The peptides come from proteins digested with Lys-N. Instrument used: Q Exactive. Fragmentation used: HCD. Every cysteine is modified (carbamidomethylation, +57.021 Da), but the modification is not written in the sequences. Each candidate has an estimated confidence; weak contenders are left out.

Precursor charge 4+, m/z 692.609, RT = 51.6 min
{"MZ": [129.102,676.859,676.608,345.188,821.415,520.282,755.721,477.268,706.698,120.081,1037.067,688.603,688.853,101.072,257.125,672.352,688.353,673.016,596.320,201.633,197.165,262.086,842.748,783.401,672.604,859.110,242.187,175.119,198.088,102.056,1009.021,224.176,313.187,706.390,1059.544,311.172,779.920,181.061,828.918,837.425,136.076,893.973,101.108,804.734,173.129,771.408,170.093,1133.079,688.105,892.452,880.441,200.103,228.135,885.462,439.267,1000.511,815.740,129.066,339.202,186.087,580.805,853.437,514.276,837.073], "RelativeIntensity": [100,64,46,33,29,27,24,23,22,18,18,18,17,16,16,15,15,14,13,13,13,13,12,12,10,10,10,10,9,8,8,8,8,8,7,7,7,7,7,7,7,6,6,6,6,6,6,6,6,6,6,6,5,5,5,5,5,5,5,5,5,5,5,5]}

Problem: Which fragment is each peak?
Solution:
175.119 → y1 +R
201.633 → y3++ +RA
345.188 → y6++ +SAE
311.172 → y8+++ +LE
580.805 → y10++ +TQ
477.268 → y12+++ +LR
779.920 → y13++ +E
520.282 → y13+++
837.425 → y14++ +D
893.973 → y15++ +L
596.320 → y15+++
1009.021 → y17++ +TE
673.016 → y17+++
706.698 → y18+++ +T
1133.079 → y19++ +F
755.721 → y19+++
804.734 → y20+++ +M[Oxidation]
842.748 → y21+++ +N
880.441 → y22+++ +L
242.187 → b2 +KL
514.276 → y4-NH3
706.390 → y12-H2O++
771.408 → y13-NH3++
828.918 → y14-NH3++
885.462 → y15-NH3++
1000.511 → y17-NH3++
224.176 → b2-H2O
339.202 → b3-NH3
439.267 → b4-CH4SO
101.108 → a1
676.608 → precursor-CH4SO++++
688.105 → precursor-H2O++++
688.353 → precursor-NH3++++
228.135 → int(LN)
262.086 → int(NM[Oxidation])
101.072 → imm Q
102.056 → imm E
120.081 → imm F
676.859 → precursor-CH4SO++++ iso1
688.603 → precursor-NH3++++ iso1
688.853 → precursor-NH3++++ iso2

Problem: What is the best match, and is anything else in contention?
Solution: KLNM[Oxidation]FTTELDELRTQLESAERAR, probability 0.99

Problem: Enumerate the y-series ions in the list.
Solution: y1, y3, y6, y8, y10, y12, y13, y14, y15, y17, y18, y19, y20, y21 and y22.

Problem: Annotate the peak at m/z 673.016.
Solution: m/z 673.016 = y17+++; the last 17 residues (TELDELRTQLESAERAR), charge 3+.

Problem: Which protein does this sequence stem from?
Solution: Myosin heavy chain (BOX15_Mlig030327g1, A0A267EE99), residues 1674 to 1696; it is shared, with other genes numbering 4.

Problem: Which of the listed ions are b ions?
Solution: b2.